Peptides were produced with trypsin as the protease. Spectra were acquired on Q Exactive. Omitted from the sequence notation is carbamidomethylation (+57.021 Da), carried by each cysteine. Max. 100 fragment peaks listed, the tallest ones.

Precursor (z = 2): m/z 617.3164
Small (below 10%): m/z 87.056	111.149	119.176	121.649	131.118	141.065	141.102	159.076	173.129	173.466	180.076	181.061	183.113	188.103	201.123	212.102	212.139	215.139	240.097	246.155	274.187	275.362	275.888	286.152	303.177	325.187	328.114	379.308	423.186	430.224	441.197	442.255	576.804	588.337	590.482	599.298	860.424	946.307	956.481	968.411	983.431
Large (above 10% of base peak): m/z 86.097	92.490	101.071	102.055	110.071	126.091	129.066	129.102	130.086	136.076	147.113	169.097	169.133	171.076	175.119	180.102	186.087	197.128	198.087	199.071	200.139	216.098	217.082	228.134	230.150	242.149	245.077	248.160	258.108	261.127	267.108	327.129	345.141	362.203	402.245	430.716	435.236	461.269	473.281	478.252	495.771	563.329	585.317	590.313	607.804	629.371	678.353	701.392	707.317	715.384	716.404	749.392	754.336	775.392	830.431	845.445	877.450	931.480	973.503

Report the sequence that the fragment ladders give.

The precursor appears at m/z 617.3164 with charge 2+; its neutral mass is 1232.618 Da.

y ions: C-terminus first, starting mass water plus a proton (19.018):
y1 175.119: +156.101 = R
y2 303.177: +128.058 = Q
y3 402.245: +99.068 = V
y4 473.281: +71.036 = A
y ion 629.371: +156.090 = a gap consistent with R, or G + V
y ion 716.404: +87.033 = S
y ion 845.445: +129.041 = E
y ion 973.503: +128.058 = Q
MH+ exceeds the last y ion by 260.12, corresponding to a gap consistent with L/I + M(+15.99), or P + Y

What the steps support is <gap 260.12>QES<gap 156.090>AVQR; they leave the rest open.

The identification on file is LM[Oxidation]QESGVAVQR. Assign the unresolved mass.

LM[Oxidation] accounts for the 260.12 gap (calc. 260.119).
GV accounts for the 156.090 gap (calc. 156.090).
Whole peptide: calculated 1232.618 Da, measured 1232.618.

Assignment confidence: high, 99%
Fragment matches:
86.097: L/I immonium
101.071: Q immonium
102.055: E immonium
175.119: y1
197.128: b2-CH4SO
228.134: GVA internal
261.127: b2
286.152: y2-NH3
303.177: y2
325.187: b3-CH4SO
327.129: QES-H2O internal
345.141: QES internal
402.245: y3
473.281: y4
478.252: y9-H2O++
585.317: parent-CH4SO++
629.371: y6
716.404: y7
845.445: y8
956.481: y9-NH3
973.503: y9
Likely also present: DELQADKPYR, 2+, precursor 617.81. Ions: b2 245.077, y3 435.236, y4 563.329, y5 678.353, y6 749.392, y7 877.450